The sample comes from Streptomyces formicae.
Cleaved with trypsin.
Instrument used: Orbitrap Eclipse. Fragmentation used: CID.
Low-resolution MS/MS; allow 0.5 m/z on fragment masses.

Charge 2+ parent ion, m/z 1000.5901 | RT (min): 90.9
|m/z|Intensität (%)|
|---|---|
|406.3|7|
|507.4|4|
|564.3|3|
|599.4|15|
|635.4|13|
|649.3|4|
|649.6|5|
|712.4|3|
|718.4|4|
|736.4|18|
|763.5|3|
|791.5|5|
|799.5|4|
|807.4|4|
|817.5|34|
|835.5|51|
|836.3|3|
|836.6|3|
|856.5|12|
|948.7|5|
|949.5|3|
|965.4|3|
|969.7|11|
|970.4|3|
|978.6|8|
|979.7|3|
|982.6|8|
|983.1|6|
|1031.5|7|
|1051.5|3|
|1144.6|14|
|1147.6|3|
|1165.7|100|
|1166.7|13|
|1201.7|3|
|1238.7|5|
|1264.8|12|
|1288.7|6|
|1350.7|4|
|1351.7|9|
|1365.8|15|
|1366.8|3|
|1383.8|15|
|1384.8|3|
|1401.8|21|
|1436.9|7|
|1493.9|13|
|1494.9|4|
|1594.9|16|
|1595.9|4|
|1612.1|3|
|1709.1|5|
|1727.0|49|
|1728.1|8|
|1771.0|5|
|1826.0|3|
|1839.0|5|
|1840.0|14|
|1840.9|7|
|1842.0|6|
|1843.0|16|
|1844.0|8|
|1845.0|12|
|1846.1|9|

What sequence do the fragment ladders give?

Precursor at m/z 1000.5901 and 2+, hence neutral mass 1999.166 Da.

For the y series, read from the C-terminus and start from water plus a proton (19.018):
y 599.4: +580.4 = a gap that this step does not resolve
y 712.4: +113.0 = L/I
y 799.5: +87.1 = S
y 856.5: +57.0 = G
y 969.7: +113.2 = L/I
y 1165.7: +196.0 = a gap that could be P + V
y 1264.8: +99.1 = V
y 1365.8: +101.0 = T
y 1436.9: +71.1 = A
y 1493.9: +57.0 = G
y 1594.9: +101.0 = T
MH+ exceeds the last y ion by 405.3, corresponding to T with the terminal +304.21

b ladder (N-terminus first), start = proton (1.007):
b1 406.3: +405.3 = T with the terminal +304.21
b2 507.4: +101.1 = T
b3 564.3: +56.9 = G
b4 635.4: +71.1 = A
b5 736.4: +101.0 = T
b6 835.5: +99.1 = V
b8 1031.5: +196.0 = a gap that could be P + V
b9 1144.6: +113.1 = L/I
b10 1201.7: +57.1 = G
b11 1288.7: +87.0 = S
b12 1401.8: +113.1 = L/I
b14 1612.1: +210.3 = a gap that could be L/I + P
b15 1727.0: +114.9 = D
b16 1826.0: +99.0 = V
Remaining mass between the last b ion and MH+ - H2O: 156.2 = R

That gives [+304.2071]-TTGATV[gap 196.0]LGSL[gap 210.3]DVR; these steps do not settle the rest. Each L may be isoleucine.

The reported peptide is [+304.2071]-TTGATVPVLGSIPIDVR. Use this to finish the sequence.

PV accounts for the 196.0 gap (calc. 196.121).
PI accounts for the 210.3 gap (calc. 210.137).
Peptide mass: 1999.164 Da (calculated).

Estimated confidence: firm
What each peak is: 599.4 [y5+], 712.4 [y6+], 799.5 [y7+], 856.5 [y8+], 969.7 [y9+], 1165.7 [y11+], 1264.8 [y12+], 1365.8 [y13+], 1436.9 [y14+], 1493.9 [y15+], 1594.9 [y16+], 406.3 [b1+], 507.4 [b2+], 564.3 [b3+], 635.4 [b4+], 736.4 [b5+], 835.5 [b6+], 1031.5 [b8+], 1144.6 [b9+], 1201.7 [b10+], 1288.7 [b11+], 1401.8 [b12+], 1612.1 [b14+], 1727.0 [b15+], 1826.0 [b16+], 1147.6 [y11-H2O+], 718.4 [b5-H2O+], 817.5 [b6-H2O+], 1383.8 [b12-H2O+], 1709.1 [b15-H2O+], 807.4 [a6+], 1166.7 [y11+ M+1], 1366.8 [y13+ M+1], 1384.8 [b12-H2O+ M+1], 1494.9 [y15+ M+1], 1595.9 [y16+ M+1], 1728.1 [b15+ M+1]